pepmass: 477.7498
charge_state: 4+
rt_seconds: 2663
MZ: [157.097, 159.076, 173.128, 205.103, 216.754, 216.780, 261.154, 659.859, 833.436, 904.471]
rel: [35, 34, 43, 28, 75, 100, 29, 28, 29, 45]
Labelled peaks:
y3 +GGK: 261.154
y8: 833.436
y9 +A: 904.471
b2 +TG: 159.076
Ranked matches: {"TGTVTMDVAKAVEESKGGK": "60%", "anything else": "40%"}

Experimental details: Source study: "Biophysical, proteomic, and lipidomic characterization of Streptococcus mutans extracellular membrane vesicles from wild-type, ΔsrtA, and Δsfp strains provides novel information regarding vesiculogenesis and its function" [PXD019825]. The sample under study is from Streptococcus mutans serotype C. Experimental condition: material: cytoplasmic membrane; medium: Terleckyj defined medium; genotype: sfp deletion. Digest: trypsin. Instrument: Q Exactive HF.